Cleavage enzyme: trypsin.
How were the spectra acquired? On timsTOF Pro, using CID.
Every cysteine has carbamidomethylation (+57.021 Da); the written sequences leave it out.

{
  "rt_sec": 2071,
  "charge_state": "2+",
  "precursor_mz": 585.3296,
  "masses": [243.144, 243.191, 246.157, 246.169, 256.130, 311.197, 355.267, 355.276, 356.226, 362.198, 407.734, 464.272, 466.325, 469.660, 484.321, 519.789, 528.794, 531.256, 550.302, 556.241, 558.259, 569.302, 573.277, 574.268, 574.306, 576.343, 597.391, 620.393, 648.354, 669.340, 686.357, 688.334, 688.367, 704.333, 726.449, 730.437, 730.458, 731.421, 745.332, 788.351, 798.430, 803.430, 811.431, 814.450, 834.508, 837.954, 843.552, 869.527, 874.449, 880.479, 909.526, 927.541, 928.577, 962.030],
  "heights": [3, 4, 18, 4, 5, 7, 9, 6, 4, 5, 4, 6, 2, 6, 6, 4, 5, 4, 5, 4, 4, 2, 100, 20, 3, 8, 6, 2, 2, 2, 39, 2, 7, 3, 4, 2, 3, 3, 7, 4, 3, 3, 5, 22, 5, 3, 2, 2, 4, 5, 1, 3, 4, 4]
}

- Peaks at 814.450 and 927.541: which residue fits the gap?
  The peaks are 113.091 apart, matching leucine or isoleucine (L/I) with residue mass 113.084.

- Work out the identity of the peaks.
  y5 573.277
y6 686.357
y7 814.450
y2 246.157
parent-H2O 2+ 576.343
b4 484.321
b5 597.391
int LKI 355.276
y8 2+ 464.272
y9 2+ 528.794
y7 2+ 407.734
y9-H2O 2+ 519.789
y5-NH3 556.241
b3 356.226
y8 927.541
y6-NH3 669.340
y8-H2O 909.526

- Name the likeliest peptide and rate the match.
  LELKIPDDAR [secure]

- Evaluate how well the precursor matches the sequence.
  Calculation gives m/z 585.3299, hence an error of -0.5 ppm.